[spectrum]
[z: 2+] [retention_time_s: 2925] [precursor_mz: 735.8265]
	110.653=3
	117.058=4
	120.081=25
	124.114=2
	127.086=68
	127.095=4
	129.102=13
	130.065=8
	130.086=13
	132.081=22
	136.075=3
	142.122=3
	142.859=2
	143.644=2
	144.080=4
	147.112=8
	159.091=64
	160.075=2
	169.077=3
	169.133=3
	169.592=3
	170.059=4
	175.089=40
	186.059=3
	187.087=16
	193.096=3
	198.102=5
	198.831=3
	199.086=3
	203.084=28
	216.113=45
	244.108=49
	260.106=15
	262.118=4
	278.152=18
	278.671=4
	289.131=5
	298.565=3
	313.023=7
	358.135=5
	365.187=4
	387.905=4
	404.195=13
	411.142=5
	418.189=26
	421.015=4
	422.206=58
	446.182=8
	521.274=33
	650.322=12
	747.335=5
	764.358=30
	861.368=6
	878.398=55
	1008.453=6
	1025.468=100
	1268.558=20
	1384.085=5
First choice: AMGWFNNEVGSMK
Certainty: secure
Competing matches: none found
PTMs: none
Formula: C64H95N17O19S2
Calculated mass: 1469.6432 Da
Precursor mass error: -3.2 ppm
Bonds covered: 11 of 12
Source protein: Beta-crystallin A3 (CRYBA1, P05813)
Position in protein: 150-162
Stretches of unproven order: A1-M2
Peak assignments:
- imm. F, 120.081
- y1-H2O+, 129.102
- y1-NH3+, 130.086
- y1+, 147.112
- imm. W, 159.091
- a2+, 175.089
- b2+, 203.084
- int. GW-CO, 216.113
- int. GW, 244.108
- b3+, 260.106
- int. FN, 262.118
- y2+, 278.152
- int. NNE, 358.135
- y3+, 365.187
- y4-H2O+, 404.195
- a4+, 418.189
- y4+, 422.206
- b4+, 446.182
- y5+, 521.274
- y6+, 650.322
- y7-NH3+, 747.335
- y7+, 764.358
- y8-NH3+, 861.368
- y8+, 878.398
- y9+, 1025.468
- y11+, 1268.558

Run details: The sample was prepared from Homo sapiens. MS/MS fragmentation: HCD.